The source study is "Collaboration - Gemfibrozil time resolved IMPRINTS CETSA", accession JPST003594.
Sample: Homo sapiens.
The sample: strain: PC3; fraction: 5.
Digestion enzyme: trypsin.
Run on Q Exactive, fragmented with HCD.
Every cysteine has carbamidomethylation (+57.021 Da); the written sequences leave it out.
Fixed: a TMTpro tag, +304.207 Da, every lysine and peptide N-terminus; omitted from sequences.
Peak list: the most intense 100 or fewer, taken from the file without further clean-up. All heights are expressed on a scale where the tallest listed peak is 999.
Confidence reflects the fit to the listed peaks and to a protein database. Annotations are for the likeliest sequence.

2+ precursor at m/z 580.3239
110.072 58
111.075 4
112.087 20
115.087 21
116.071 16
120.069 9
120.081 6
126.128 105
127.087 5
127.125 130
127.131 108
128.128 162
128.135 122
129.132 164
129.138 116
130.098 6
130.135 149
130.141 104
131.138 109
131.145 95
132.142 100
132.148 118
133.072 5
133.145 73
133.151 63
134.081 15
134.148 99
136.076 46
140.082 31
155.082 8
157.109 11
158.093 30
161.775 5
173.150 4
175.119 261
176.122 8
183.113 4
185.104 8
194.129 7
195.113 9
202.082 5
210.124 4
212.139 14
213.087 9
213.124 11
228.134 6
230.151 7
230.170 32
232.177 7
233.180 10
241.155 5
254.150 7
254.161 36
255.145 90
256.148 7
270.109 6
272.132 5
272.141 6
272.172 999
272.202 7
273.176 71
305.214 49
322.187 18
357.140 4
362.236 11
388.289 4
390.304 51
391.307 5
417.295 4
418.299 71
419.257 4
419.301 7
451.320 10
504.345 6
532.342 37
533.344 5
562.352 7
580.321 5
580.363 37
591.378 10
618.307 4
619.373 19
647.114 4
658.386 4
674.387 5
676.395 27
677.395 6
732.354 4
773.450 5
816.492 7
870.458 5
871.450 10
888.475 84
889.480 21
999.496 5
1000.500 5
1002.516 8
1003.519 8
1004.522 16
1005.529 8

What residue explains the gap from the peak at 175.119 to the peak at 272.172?
The spacing comes out at 97.053. That corresponds to proline (P), residue mass 97.053.

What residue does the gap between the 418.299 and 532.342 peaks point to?
A residue mass of 114.043, that of asparagine (N), matches the observed gap of 114.043.

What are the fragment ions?
272.172 y2; 175.119 y1; 129.132 tag reporter; 128.128 tag reporter; 130.135 tag reporter; 127.125 tag reporter; 128.135 tag reporter; 132.148 tag reporter; 129.138 tag reporter; 131.138 tag reporter; 127.131 tag reporter; 126.128 tag reporter; 130.141 tag reporter; 132.142 tag reporter; 134.148 tag reporter; 131.145 tag reporter; 255.145 y2-NH3; 888.475 b6; 133.145 tag reporter; 273.176 y2 isotope; 418.299 b1; 133.151 tag reporter; 390.304 a1; 305.214 tag ion; 532.342 b2; 254.161 y2-H2O; 158.093 y1-NH3; 676.395 b4; 889.480 b6 isotope; 112.087 immonium R-NH3; 619.373 b3; 157.109 y1-H2O; 871.450 b6-NH3; 591.378 a3; 213.087 int(PD); 155.082 int(GP); 176.122 y1 isotope; 419.301 b1 isotope; 256.148 y2-NH3 isotope; 270.109 int(GPD); 504.345 a2; 677.395 b4 isotope; 580.321 precursor^2; 391.307 a1 isotope; 773.450 b5; 533.344 b2 isotope; 202.082 int(NS); 127.087 int(GP-CO); 870.458 b6-H2O; 357.140 int(SGPD); 658.386 b4-H2O

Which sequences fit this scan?
INSGPDPR - 99%

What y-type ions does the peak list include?
y1 and y2.

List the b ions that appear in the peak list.
b1, b2, b3, b4, b5 and b6.

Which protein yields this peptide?
Protein SCAF11 (SCAF11, Q99590), residues 1028 to 1035.

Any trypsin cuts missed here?
No.